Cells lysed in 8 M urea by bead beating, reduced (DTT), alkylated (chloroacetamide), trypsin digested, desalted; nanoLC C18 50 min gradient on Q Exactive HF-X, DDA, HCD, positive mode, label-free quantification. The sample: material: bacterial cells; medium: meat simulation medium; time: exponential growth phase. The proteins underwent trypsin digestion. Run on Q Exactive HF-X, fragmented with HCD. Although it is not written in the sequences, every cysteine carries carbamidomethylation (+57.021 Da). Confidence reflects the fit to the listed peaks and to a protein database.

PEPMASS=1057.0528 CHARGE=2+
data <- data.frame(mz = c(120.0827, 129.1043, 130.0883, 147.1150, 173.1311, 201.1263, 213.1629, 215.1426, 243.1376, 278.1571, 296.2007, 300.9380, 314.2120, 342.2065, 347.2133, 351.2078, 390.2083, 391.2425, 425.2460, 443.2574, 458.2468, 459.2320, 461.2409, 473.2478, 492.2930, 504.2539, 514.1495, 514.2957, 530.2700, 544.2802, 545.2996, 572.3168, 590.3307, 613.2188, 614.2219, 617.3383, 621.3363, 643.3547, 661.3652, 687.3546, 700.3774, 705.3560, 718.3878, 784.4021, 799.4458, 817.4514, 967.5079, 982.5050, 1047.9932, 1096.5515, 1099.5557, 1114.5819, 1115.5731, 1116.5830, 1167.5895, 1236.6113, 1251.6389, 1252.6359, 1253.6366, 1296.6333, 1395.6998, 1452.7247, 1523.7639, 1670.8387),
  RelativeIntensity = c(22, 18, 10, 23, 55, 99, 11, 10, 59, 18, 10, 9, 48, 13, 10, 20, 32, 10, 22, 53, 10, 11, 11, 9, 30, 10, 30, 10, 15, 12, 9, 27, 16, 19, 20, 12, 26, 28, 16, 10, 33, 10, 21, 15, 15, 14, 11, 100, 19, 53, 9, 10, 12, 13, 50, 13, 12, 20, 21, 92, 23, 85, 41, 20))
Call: TVLEFAGVEANPTYETLMK
P(correct): 0.90
Mods: none | Molecular formula: C95H149N21O31S | Error: +21.8 ppm | Intensity explained: 77% | Bonds covered: 16 of 18 | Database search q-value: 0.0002
Annotated peaks:
y1: 147.1150
y2: 278.1571
y3: 391.2425
y4: 492.2930
y5: 621.3363
y6: 784.4021
y8: 982.5050
y9: 1096.5515
y10: 1167.5895
y11: 1296.6333
y12: 1395.6998
y13: 1452.7247
y14: 1523.7639
y15: 1670.8387
b2: 201.1263
b3: 314.2120
b4: 443.2574
b5: 590.3307
b6: 661.3652
b7: 718.3878
b8: 817.4514
y1-H2O: 129.1043
y1-NH3: 130.0883
b3-H2O: 296.2007
b4-H2O: 425.2460
b5-H2O: 572.3168
b6-H2O: 643.3547
b7-H2O: 700.3774
b8-H2O: 799.4458
a2: 173.1311
internal VL: 213.1629
internal TL: 215.1426
internal LE: 243.1376
internal VLE: 342.2065
internal LEF: 390.2083
internal PTYETL: 705.3560
immonium F: 120.0827